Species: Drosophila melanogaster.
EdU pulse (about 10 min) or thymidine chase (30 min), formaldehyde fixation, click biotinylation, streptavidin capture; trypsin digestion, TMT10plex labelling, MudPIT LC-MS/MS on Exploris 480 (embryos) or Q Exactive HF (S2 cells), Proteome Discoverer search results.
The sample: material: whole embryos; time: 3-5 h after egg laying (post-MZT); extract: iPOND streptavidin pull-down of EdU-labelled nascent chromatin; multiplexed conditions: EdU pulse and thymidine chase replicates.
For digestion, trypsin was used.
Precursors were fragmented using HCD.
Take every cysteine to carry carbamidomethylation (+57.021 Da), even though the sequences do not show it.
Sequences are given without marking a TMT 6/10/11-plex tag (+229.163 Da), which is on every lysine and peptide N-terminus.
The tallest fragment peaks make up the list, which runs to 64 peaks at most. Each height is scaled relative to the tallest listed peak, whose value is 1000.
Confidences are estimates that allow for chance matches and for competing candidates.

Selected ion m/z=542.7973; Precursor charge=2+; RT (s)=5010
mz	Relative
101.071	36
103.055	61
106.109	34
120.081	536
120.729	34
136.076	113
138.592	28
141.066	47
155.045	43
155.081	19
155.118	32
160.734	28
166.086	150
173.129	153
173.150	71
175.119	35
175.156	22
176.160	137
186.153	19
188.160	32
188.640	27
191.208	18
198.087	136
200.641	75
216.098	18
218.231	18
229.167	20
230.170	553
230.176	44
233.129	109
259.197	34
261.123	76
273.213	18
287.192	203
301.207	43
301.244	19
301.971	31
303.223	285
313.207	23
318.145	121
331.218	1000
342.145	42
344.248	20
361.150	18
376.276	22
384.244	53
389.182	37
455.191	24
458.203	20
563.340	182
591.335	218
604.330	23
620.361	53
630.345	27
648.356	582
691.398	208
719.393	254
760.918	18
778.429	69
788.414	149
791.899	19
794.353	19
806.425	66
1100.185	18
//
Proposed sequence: TPYGASIF
Confidence: high
Competing matches: n/a
Mods: only the fixed ones | Chemical formula: C49[13C]4H78N9[15N]O14 | Explained intensity: 74% | Backbone bonds with an ion: 6 of 7 | Precursor neutral mass: 1083.580 Da | Peptide ends: one end was not made by the enzyme | Order taken from the database: P2-Y3
Peak annotations: 120.08: imm. F, 136.08: imm. Y, 166.09: y1, 198.09: internal GAS-H2O, 216.10: internal GAS, 230.17: tag ion, 233.13: internal PY-CO, 261.12: internal PY, 303.22: a1, 318.15: internal PYG, 331.22: b1, 389.18: internal PYGA, 563.34: a3, 591.34: b3, 620.36: a4, 630.35: b4-H2O, 648.36: b4, 691.40: a5, 719.39: b5, 778.43: a6, 788.41: b6-H2O, 806.43: b6